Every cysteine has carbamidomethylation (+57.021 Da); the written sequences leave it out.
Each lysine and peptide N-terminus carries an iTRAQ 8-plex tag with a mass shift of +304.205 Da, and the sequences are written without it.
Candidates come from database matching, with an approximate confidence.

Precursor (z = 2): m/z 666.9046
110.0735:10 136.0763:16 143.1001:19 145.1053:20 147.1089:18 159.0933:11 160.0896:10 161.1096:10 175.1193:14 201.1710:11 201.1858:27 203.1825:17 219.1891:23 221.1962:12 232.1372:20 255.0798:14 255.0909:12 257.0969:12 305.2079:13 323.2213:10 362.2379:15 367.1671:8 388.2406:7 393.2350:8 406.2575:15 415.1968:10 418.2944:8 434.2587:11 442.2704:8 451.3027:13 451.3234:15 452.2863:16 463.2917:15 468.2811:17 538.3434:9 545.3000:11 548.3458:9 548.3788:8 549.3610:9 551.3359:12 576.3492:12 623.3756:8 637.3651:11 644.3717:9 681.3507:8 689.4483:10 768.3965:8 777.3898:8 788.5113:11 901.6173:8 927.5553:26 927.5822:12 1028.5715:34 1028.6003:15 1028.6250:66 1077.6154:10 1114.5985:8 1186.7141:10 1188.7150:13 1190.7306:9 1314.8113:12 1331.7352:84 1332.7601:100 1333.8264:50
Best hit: TGIIVLAEGR (medium, 80%) or none of these (very low, 20%)
Neutral mass: 1331.795 Da
Peak assignments:
175.12: y1
232.14: y2
545.30: y5
644.37: y6
927.56: y9
406.26: b1
689.45: b4
788.51: b5
901.62: b6
415.20: y4-NH3
548.38: a3
305.21: tag ion

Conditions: The sample under study is from Arachis hypogaea. Sample details: run type: fraction series; material: shell; extract: high-pH reversed-phase peptide fraction; itraq channels: mixed treatment conditions. Digestion enzyme: trypsin. MS/MS acquired on TripleTOF 5600.